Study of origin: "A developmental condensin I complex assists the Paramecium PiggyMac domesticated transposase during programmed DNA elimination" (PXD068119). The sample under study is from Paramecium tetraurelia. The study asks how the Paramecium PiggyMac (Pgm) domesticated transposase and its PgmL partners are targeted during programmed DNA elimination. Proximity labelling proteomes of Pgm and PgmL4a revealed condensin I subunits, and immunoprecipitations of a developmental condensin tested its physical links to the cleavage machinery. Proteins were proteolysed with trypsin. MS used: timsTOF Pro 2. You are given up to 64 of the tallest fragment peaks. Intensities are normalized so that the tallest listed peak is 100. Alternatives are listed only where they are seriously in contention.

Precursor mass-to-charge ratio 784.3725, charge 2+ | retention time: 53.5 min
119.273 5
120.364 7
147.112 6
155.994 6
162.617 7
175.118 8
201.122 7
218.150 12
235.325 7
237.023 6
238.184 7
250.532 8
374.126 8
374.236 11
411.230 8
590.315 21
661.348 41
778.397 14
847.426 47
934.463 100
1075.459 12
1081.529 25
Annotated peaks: 147.112 -> y1 +K, 218.150 -> y2 +A, 374.236 -> y4 +GV, 590.315 -> y6 +SE, 661.348 -> y7 +A, 847.426 -> y8 +W, 934.463 -> y9 +S, 1081.529 -> y10 +F, 201.122 -> b2 +LS
Peptide call: LSDGNFSWASEGVAK (confidence 0.99)
Monoisotopic mass: 1566.7314 Da; Mass error: -0.6 ppm; Matched intensity: 72%; Protein match: 40S ribosomal protein S8 (GSPATT00001490001, A0CWX0); Residues: 62-76; Organism: Paramecium tetraurelia; Measured neutral mass: 1566.730 Da; Order taken from the database: L1-S2, D3-N5, S10-E11, G12-V13